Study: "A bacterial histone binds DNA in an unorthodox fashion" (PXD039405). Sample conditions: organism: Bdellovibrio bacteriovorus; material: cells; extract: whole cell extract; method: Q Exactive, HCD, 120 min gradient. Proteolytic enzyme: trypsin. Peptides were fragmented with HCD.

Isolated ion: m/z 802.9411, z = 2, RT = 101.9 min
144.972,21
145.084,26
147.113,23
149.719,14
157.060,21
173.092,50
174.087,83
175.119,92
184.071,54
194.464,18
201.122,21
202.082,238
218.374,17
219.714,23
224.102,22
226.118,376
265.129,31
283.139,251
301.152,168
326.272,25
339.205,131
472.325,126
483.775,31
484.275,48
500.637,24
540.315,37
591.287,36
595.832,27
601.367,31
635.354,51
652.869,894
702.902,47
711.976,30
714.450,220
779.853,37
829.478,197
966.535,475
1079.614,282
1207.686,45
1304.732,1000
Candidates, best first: {"NSVPQIHDIELAIR": 0.70, "NSVPQLHDIEIAIR": 0.25}
These differ only by I and L, which have the same mass.
Precursor neutral mass: 1603.868 Da
What each peak is (best match): 1304.73 y11 | 652.87 y11^2+ | 966.54 y8 | 226.12 internal-PQ | 1079.61 y9 | 283.14 b3-18 | 202.08 b2 | 714.45 y6 | 829.48 y7 | 301.15 b3 | 339.21 internal-PQI | 472.33 y4 | 175.12 y1 | 174.09 a2 | 184.07 b2-18 | 1207.69 y10 | 540.32 y9^2+ | 591.29 internal-PQIHD | 601.37 y5 | 483.78 y8^2+ | 595.83 y10-17^2+